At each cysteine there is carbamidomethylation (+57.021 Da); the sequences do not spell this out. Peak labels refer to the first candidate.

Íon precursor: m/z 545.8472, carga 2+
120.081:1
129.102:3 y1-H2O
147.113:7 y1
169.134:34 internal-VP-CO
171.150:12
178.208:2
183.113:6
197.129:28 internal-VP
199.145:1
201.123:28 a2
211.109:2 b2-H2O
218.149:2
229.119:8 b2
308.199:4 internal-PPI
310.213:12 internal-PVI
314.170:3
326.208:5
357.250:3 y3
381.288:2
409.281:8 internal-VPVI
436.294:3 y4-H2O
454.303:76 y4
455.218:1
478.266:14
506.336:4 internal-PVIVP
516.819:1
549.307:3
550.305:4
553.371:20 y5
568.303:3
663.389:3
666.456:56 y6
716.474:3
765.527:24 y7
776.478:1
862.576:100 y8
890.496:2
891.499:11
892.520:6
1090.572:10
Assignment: EVPVIVPPIK (confidence 99%)
PTMs: none | Molecular formula: C53H91N11O13 | Bond coverage: 7 of 9 | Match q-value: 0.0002 | Protein match: Proline-, glutamic acid- and leucine-rich protein 1-like isoform X1 (LOC113497688, A0A7E5VXV9) | Protein positions: 822-831 | Species: Trichoplusia ni | Precursor neutral mass: 1089.680 Da | Order not fixed by the main ion series: E1-V2, P8-I9

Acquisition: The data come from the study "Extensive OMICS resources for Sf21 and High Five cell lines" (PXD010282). The study covers Spodoptera frugiperda and Trichoplusia ni. Sample conditions: strain: High Five; material: cells; extract: tryptic peptides, high pH reversed-phase prefractionated; method: MaxQuant Andromeda peak list, HCD FTMS. Digestion of the proteins employed trypsin. Processing: isotope clusters collapsed and converted to charge 1; other peaks left as measured.